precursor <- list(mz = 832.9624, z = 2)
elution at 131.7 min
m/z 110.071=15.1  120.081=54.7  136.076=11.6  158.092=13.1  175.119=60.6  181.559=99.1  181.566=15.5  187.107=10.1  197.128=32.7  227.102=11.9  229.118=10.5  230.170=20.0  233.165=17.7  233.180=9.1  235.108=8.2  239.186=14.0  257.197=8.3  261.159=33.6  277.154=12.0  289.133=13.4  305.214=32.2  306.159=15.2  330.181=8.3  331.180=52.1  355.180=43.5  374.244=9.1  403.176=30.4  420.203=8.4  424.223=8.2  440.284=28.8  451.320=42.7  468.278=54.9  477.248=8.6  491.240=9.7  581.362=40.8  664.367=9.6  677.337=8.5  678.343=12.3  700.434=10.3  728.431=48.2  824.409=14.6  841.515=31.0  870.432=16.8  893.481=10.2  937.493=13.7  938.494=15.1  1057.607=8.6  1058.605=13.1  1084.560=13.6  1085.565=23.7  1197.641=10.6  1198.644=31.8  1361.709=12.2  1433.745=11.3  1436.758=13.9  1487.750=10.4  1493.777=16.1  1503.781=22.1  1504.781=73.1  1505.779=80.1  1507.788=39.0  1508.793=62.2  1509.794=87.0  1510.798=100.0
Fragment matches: y1 +R at 175.119; y2 +M at 306.159; y3 +N at 420.203; y4 +A at 491.240; y6 +SV at 677.337; y7 +F at 824.409; y8 +I at 937.493; y9 +F at 1084.560; y10 +L at 1197.641; b1 +(tmtpro)-Y at 468.278; b2 +L at 581.362; b3 +F at 728.431; b4 +I at 841.515; y1-NH3 at 158.092; y2-NH3 at 289.133; y3-NH3 at 403.176; b6-H2O at 1057.607; a1 at 440.284; a3 at 700.434; internal LFI at 374.244; immonium F at 120.081; immonium Y at 136.076; cleaved tag at 305.214; y8+i at 938.494
Possible identities:
1. (tmtpro)-YLFIFSVANMR (0.99)
PTMs: a TMTpro tag on the N-terminus
Theoretical neutral mass: 1663.9081 Da
Precursor mass error: +1.3 ppm
Species: Homo sapiens
Order not shown by the fragments: S6-V7

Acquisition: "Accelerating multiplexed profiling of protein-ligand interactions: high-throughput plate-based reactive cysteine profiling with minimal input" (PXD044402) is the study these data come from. The sample originates from Homo sapiens. Sample details: strain: HEK293T; material: cell lysate; extract: DBIA-labelled cysteine peptides, streptavidin enrichment. Proteolysis was carried out with trypsin. Precursors were fragmented using HCD; instrument: Orbitrap Eclipse.